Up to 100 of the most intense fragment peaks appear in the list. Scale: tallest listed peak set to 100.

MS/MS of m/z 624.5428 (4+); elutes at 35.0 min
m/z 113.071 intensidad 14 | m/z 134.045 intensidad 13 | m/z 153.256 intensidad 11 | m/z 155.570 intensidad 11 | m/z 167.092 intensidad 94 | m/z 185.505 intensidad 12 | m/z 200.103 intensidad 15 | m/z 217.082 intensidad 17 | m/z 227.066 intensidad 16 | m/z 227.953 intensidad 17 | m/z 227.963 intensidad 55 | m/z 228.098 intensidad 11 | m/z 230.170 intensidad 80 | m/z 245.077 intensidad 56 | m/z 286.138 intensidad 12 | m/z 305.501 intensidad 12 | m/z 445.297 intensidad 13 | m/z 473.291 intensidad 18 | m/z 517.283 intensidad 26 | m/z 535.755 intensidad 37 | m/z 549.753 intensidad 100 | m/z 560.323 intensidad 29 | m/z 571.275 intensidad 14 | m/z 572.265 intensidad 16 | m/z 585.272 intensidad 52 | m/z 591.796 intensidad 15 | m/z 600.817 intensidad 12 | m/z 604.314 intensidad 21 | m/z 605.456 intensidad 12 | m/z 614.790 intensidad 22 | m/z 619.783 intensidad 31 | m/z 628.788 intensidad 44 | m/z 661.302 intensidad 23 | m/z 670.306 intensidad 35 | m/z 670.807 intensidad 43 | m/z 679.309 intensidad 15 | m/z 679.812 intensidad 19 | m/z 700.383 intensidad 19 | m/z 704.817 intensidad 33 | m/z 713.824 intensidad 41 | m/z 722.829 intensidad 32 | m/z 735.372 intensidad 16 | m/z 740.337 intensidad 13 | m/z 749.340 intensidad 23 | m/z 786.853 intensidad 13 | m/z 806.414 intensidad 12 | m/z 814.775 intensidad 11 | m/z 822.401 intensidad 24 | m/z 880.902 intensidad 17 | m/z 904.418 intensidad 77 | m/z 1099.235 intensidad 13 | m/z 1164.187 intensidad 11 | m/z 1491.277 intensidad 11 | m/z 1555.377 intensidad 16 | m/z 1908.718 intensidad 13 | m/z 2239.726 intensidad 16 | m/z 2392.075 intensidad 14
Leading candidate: [TMT6plex]-ASESANDH[Carbamidomethyl]ASTSAGTSK[TMT6plex]DED (prob. 0.90)
Calculated monoisotopic mass: 2494.1461 Da
Intensity explained: 58%
Bond coverage: 12 of 19
Source protein: Coronin (coro, A0A0B4KEJ7)
Protein positions: 516-535
Protein's organism: Drosophila melanogaster
Precursor neutral mass: 2494.142 Da
Fragment matches: y1 = 134.045; int SE = 217.082; whole tag = 230.170; y2-H2O = 245.077; int SK[TMT6plex] = 445.297; int K[TMT6plex]D = 473.291; b3 = 517.283; b8++ = 549.753; int SK[TMT6plex]D = 560.323; b9++ = 585.272; b4 = 604.314; b10-H2O++ = 619.783; b10++ = 628.788; b11-H2O++ = 670.306; b11-H2O++ M+1 = 670.807; b11++ = 679.309; b11++ M+1 = 679.812; b12-H2O++ = 713.824; b12++ = 722.829; y4 = 735.372; b13-H2O++ = 749.340; b14++ = 786.853; y5 = 822.401; b16++ = 880.902; b7 = 904.418

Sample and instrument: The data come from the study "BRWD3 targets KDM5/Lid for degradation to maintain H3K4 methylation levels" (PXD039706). Sample species: Drosophila melanogaster. Cleaved with trypsin. Instrument: Orbitrap Fusion, HCD.